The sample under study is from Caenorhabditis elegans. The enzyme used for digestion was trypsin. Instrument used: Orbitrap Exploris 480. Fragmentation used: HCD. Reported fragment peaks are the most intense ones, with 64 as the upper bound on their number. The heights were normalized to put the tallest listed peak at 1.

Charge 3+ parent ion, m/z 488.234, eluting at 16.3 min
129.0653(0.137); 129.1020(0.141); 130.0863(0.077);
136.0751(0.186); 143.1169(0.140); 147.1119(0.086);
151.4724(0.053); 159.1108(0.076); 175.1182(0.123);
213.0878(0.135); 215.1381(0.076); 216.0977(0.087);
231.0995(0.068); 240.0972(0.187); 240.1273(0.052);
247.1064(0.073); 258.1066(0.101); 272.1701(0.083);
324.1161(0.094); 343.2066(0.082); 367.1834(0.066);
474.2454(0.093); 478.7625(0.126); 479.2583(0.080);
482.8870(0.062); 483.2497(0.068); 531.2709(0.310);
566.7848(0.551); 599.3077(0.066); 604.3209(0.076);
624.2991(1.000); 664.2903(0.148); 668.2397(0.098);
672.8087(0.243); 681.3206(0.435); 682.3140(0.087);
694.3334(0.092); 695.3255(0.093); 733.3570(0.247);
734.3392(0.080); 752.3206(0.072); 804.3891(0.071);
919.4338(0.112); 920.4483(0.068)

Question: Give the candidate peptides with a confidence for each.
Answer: TNDGRPQYGMAPR
Conf.: almost certain

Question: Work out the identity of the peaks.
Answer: 175.12: y1 +R, 272.17: y2 +P, 343.21: y3 +A, 474.25: y4 +M, 531.27: y5 +G, 694.33: y6 +Y, 919.43: y8 +PQ, 566.78: y10^2+ +GR, 624.30: y11^2+ +D, 681.32: y12^2+ +N, 216.10: b2 +TN, 672.81: y12-17^2+, 752.32: b7-17, 136.08: immonium Y

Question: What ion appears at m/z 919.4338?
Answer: m/z 919.4338 is y8: the last 8 residues (PQYGMAPR), charge 1+.

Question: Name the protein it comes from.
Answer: Polyadenylate-binding protein (pab-2, Q19579), residues 519 to 531.

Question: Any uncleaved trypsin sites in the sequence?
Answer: No site was missed.